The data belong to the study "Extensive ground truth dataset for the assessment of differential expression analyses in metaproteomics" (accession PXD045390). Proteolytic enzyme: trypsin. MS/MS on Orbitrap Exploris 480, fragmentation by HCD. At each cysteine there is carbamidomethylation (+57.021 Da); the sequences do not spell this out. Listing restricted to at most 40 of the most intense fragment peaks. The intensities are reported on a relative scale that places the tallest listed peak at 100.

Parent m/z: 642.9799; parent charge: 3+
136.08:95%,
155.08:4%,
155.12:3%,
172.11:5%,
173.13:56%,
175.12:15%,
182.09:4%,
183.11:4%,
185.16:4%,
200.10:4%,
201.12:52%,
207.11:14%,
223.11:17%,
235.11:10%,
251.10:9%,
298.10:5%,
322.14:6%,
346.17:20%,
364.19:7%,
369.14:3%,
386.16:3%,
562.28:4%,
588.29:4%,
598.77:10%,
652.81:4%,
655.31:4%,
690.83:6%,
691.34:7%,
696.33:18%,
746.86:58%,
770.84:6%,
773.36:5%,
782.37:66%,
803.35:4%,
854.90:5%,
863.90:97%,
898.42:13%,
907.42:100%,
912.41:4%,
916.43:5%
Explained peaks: 175.12 (y1), 562.28 (y4), 691.34 (y5), 588.29 (y9++), 652.81 (y10++), 696.33 (y11++), 746.86 (y12++), 782.37 (y13++), 863.90 (y14++), 907.42 (y15++), 201.12 (b2), 364.19 (b3), 803.35 (y6-NH3), 916.43 (y7-NH3), 773.36 (y13-H2O++), 854.90 (y14-H2O++), 898.42 (y15-H2O++), 183.11 (b2-H2O), 173.13 (a2), 207.11 (int(YA-CO)), 223.11 (int(SY-CO)), 235.11 (int(YA)), 251.10 (int(SY)), 322.14 (int(SYA)), 136.08 (immonium Y)
Best candidate: ISYATSEELLEEACRR (0.99)
Monoisotopic mass: 1925.9153 Da
Error: +1.3 ppm
Explained intensity: 89%